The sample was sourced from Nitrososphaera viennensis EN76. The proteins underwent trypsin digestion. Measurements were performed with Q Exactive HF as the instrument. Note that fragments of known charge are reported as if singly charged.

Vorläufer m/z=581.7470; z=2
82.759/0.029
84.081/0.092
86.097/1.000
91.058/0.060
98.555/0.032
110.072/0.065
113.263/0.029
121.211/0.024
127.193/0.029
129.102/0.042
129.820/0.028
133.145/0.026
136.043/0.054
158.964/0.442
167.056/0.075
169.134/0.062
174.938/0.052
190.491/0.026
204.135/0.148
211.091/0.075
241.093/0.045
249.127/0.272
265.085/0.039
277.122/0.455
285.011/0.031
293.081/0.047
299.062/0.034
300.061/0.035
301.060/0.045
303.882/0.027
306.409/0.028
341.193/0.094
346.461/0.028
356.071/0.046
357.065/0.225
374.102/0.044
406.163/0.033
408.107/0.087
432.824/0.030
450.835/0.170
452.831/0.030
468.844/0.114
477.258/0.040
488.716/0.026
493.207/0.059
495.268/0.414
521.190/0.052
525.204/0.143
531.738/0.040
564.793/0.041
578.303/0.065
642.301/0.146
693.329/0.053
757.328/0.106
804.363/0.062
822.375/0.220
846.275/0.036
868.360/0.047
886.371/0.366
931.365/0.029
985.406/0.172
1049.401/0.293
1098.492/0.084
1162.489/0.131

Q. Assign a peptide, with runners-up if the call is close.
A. IM(+31.99)EDM(+15.99)PGHGK
Confidence in the match: fairly high, 90%

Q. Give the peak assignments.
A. y2 at 204.135 | y3 at 341.193 | y5 at 495.268 | y6 at 642.301 | y7 at 757.328 | y8 at 886.371 | y9 at 1049.401 | y9 2+ at 525.204 | b2 at 277.122 | b3 at 406.163 | b4 at 521.190 | y1-H2O at 129.102 | y6-CH4SO at 578.303 | y7-CH4SO at 693.329 | y8-CH4SO at 822.375 | y8-H2O at 868.360 | y9-CH4SO at 985.406 | y9-CH4SO 2+ at 493.207 | a2 at 249.127 | parent at 1162.489 | int M(+31.99)E-CO at 265.085 | int M(+31.99)E at 293.081 | int M(+31.99)ED at 408.107 | immonium K-NH3 at 84.081 | immonium L/I at 86.097 | immonium H at 110.072